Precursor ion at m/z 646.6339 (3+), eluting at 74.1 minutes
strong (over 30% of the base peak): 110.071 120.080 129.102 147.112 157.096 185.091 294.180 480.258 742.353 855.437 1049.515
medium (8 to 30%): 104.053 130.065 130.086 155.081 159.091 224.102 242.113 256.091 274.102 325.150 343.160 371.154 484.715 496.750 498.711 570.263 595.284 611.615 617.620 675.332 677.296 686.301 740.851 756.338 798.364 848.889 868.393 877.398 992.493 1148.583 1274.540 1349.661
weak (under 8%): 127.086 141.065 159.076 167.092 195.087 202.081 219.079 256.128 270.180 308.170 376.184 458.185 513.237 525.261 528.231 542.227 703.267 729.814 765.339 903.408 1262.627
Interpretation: SPGTDMSNVGHLFDWFK [secure]
Elemental formula: C88H124N22O26S
Matched intensity: 87%
Bond coverage: 16 of 16
Source protein: Tauropine dehydrogenase-like isoform X2 (LOC116298751, A0A6P8ID20)
Precursor neutral mass: 1936.880 Da
Cleavage: one end was not made by the enzyme
Labelled peaks:
| m/z | ion |
|---|---|
| 147.11 | y1 |
| 294.18 | y2 |
| 480.26 | y3 |
| 595.28 | y4 |
| 742.35 | y5 |
| 855.44 | y6 |
| 992.49 | y7 |
| 496.75 | y7(2+) |
| 1049.52 | y8 |
| 525.26 | y8(2+) |
| 1148.58 | y9 |
| 1262.63 | y10 |
| 1349.66 | y11 |
| 675.33 | y11(2+) |
| 740.85 | y12(2+) |
| 798.36 | y13(2+) |
| 848.89 | y14(2+) |
| 877.40 | y15(2+) |
| 617.62 | y16(3+) |
| 185.09 | b2 |
| 242.11 | b3 |
| 343.16 | b4 |
| 458.19 | b5 |
| 542.23 | b11(2+) |
| 729.81 | b14(2+) |
| 129.10 | y1-H2O |
| 130.09 | y1-NH3 |
| 868.39 | y15-H2O(2+) |
| 224.10 | b3-H2O |
| 325.15 | b4-H2O |
| 157.10 | a2 |
| 127.09 | internal-PG-CO |
| 141.07 | internal-GT-H2O |
| 155.08 | internal-PG |
| 159.08 | internal-GT |
| 167.09 | internal-GH-CO |
| 195.09 | internal-GH |
| 202.08 | internal-SN |
| 219.08 | internal-MS |
| 256.09 | internal-GTD-H2O |
| 256.13 | internal-PGT |
| 274.10 | internal-GTD |
| 308.17 | internal-GHL |
| 371.15 | internal-PGTD |
| 376.18 | internal-LFD |
| 104.05 | M immonium |
| 110.07 | H immonium |
| 120.08 | F immonium |
| 159.09 | W immonium |

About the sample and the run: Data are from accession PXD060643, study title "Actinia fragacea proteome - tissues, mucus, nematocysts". This sample is of Actinia fragacea origin. Conditions of this sample: extract: SDT buffer protein extract, trypsin digest. The proteins had been digested by trypsin. The data come from Q Exactive HF.